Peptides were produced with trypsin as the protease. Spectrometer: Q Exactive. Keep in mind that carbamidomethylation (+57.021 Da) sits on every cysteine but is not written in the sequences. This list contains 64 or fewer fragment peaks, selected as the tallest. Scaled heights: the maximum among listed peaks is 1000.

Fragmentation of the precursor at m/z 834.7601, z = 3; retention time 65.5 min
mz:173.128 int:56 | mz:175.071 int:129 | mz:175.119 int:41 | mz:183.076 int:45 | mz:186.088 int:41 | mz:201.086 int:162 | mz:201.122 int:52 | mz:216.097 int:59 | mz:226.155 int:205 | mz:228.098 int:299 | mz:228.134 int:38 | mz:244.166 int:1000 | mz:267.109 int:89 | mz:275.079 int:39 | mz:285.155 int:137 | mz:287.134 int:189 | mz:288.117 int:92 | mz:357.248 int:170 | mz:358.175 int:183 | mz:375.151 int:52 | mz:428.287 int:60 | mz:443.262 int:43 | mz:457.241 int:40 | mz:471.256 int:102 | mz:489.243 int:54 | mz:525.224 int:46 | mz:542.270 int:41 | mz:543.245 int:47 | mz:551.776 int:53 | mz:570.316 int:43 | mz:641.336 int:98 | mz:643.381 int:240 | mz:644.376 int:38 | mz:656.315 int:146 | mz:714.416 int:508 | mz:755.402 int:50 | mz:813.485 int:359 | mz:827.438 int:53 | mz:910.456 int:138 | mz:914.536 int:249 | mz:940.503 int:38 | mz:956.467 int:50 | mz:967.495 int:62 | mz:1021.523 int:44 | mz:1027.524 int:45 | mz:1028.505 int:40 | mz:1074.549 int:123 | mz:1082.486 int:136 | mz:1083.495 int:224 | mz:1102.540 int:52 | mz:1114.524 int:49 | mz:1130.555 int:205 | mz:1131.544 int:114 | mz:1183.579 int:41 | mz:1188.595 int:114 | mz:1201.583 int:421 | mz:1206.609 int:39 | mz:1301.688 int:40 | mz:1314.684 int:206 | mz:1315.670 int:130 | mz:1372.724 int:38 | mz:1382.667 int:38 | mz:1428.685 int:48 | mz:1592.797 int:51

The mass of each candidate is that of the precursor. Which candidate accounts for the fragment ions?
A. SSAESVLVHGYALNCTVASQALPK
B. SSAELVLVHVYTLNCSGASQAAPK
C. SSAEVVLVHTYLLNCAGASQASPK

A, peptide SSAESVLVHGYALNCTVASQALPK.

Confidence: high, 99%
Fragment ions: int(TV-CO) = 173.128, b2 = 175.071, int(AE-H2O) = 183.076, int(AE) = 201.086, int(TV) = 201.122, int(SQ) = 216.097, y2-H2O = 226.155, b3-H2O = 228.098, int(LN) = 228.134, y2 = 244.166, int(NC) = 275.079, int(ASQ) = 287.134, int(SAE) = 288.117, y3 = 357.248, b4 = 375.151, y4 = 428.287, b6-H2O = 543.245, y6 = 643.381, b7-H2O = 656.315, y7 = 714.416, b8-H2O = 755.402, y8 = 813.485, b9 = 910.456, y9 = 914.536, b10 = 967.495, y10 = 1074.549, b11 = 1130.555, b12-H2O = 1183.579, y11 = 1188.595, b12 = 1201.583, y12 = 1301.688, b13 = 1314.684, y13 = 1372.724, b14 = 1428.685, y15 = 1592.797